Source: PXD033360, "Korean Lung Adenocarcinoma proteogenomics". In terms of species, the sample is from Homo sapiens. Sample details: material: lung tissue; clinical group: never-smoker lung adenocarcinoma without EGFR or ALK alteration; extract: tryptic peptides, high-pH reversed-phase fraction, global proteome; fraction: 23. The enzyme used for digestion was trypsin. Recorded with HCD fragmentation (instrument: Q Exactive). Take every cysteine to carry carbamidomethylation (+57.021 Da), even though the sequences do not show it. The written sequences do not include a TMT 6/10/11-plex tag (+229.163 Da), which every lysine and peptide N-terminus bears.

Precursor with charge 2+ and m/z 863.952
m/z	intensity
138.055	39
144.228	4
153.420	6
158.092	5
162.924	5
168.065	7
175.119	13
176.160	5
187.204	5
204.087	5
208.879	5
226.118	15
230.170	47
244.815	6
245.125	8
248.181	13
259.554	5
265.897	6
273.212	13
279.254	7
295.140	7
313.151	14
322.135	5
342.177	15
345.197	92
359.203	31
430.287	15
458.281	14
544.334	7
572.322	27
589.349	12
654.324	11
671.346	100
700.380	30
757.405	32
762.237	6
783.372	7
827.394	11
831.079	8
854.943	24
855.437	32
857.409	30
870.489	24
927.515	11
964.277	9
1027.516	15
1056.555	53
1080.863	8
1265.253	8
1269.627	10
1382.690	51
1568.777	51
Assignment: DLNQGIGEPQSPSR (0.99)
Matched intensity: 75% | Cleavages seen: 10 of 13 | Source protein: EF-hand domain-containing protein D2 (EFHD2, Q96C19) | Organism: Homo sapiens | Measured neutral mass: 1725.889 Da | Peptide ends: one end was not made by the enzyme | Order not fixed by the main ion series: P9-S11, P12-S13
Interpreted peaks:
y1-NH3+ 158.092
y1+ 175.119
int. PQ 226.118
whole tag 230.170
y2-NH3+ 245.125
int. PQS-H2O 295.140
int. PQS 313.151
y3-NH3+ 342.177
b1+ 345.197
y3+ 359.203
a2+ 430.287
b2+ 458.281
a3+ 544.334
b3+ 572.322
y6-NH3+ 654.324
y6+ 671.346
b4+ 700.380
b5+ 757.405
y7-NH3+ 783.372
p-H2O++ 854.943
p-NH3++ 855.437
y8+ 857.409
b6+ 870.489
b7+ 927.515
y10+ 1027.516
b8+ 1056.555
y12+ 1269.627
y13+ 1382.690